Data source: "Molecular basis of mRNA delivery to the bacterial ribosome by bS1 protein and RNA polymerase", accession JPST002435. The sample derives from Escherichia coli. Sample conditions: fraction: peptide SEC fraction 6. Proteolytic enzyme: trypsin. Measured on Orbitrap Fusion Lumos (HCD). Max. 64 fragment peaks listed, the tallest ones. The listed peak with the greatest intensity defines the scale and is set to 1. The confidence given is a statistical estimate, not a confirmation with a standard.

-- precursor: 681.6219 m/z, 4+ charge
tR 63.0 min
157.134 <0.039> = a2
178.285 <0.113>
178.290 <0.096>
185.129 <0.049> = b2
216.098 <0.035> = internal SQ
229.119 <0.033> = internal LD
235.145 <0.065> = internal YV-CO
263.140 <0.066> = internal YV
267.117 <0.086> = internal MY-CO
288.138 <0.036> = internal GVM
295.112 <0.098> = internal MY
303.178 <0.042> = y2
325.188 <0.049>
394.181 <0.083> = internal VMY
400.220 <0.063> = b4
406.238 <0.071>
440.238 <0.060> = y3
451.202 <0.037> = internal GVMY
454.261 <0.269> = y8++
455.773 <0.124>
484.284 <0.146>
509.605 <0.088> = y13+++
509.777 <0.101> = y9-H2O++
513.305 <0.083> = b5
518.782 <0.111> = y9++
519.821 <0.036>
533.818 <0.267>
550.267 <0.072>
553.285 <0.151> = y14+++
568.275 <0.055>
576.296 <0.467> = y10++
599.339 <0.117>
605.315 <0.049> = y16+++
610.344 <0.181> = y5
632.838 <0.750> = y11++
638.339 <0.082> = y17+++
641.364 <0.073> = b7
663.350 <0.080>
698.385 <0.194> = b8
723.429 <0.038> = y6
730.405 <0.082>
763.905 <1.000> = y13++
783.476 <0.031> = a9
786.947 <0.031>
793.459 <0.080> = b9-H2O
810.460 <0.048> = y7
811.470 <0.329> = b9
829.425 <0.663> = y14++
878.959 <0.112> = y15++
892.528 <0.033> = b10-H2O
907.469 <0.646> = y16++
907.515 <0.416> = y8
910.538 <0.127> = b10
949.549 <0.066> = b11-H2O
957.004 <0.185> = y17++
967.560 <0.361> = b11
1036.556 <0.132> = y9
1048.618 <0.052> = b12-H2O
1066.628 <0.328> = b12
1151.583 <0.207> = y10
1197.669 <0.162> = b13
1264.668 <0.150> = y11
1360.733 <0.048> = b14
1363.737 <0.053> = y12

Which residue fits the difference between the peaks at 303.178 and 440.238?
The gap amounts to 137.060; the matching residue is histidine (H) at residue mass 137.059.

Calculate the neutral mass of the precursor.
Evaluating 4 × (m/z − 1.00728) gives 2722.458 Da.

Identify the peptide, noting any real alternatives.
  LASQIGAGLVGVMYVLDEPSIGLHQR (0.99)

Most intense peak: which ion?
Peak at m/z 763.905, assigned y13++: the last 13 residues (YVLDEPSIGLHQR), charge 2+.

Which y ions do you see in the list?
y2, y3, y5, y6, y7, y8, y9, y10, y11, y12, y13, y14, y15, y16 and y17.